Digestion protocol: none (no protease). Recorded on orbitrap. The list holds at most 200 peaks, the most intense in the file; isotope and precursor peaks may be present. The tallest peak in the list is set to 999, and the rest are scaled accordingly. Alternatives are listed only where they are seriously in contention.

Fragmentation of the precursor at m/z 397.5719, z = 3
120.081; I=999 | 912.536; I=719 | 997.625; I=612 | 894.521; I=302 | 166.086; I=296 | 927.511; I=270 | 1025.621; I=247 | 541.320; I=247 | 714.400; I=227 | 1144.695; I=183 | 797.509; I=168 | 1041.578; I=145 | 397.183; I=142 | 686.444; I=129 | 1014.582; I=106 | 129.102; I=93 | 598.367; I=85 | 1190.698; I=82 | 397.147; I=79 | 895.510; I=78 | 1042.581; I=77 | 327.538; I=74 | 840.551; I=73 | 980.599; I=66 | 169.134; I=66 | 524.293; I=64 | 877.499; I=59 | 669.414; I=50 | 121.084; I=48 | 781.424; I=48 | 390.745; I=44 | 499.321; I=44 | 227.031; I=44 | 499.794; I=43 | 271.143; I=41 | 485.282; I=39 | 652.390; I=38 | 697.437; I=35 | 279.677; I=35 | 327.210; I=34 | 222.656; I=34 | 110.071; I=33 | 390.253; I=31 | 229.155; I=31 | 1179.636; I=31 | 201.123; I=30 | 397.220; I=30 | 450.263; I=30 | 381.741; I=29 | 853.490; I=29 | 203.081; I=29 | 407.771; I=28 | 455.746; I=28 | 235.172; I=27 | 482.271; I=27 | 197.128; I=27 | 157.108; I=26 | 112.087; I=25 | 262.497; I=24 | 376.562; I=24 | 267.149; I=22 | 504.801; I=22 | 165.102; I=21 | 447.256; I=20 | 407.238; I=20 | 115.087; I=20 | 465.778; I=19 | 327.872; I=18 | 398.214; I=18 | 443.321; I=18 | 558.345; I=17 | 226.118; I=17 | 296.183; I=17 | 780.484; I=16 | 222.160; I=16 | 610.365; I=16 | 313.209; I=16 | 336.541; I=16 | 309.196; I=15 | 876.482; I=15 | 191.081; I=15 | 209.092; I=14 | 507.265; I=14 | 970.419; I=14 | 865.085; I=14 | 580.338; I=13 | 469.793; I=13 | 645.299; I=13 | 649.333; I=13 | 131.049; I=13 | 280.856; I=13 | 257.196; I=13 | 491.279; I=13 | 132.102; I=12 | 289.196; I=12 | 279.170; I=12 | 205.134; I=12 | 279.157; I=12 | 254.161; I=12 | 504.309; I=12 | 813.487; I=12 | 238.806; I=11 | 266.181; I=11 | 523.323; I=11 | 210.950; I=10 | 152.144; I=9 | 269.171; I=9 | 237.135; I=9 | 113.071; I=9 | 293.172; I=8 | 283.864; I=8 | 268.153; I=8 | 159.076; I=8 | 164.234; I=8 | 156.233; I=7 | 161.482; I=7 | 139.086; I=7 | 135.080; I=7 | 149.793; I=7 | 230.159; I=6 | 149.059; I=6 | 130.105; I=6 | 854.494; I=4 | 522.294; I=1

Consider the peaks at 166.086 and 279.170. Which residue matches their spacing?
The residue mass of leucine or isoleucine (L/I) is 113.084, which matches the gap of 113.084.

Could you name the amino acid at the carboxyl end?
F, that is, phenylalanine.

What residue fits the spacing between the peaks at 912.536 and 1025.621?
Peak-to-peak difference 113.085; matches leucine or isoleucine (L/I), residue mass 113.084.

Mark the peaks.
[(166.086, "y(1)+"), (279.170, "y(2)+"), (522.294, "y(4)+"), (313.209, "b(2)+"), (157.108, "b(2)++"), (541.320, "b(4)+"), (669.414, "b(5)+"), (797.509, "b(6)+"), (912.536, "b(7)+"), (1025.621, "b(8)+"), (296.183, "b(2)-NH3+"), (524.293, "b(4)-NH3+"), (652.390, "b(5)-NH3+"), (780.484, "b(6)-NH3+"), (390.253, "b(6)-H2O++"), (390.745, "b(6)-NH3++"), (894.521, "b(7)-H2O+"), (895.510, "b(7)-NH3+"), (504.309, "b(8)-H2O++"), (504.801, "b(8)-NH3++"), (997.625, "a(8)+"), (1190.698, "p+"), (257.196, "internal KK"), (112.087, "immonium R-NH3"), (120.081, "immonium F"), (121.084, "immonium F 13C")]

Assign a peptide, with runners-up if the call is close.
RRLDKKDLF, 99%

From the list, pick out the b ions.
b2, b4, b5, b6, b7 and b8.

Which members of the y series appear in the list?
y1, y2 and y4.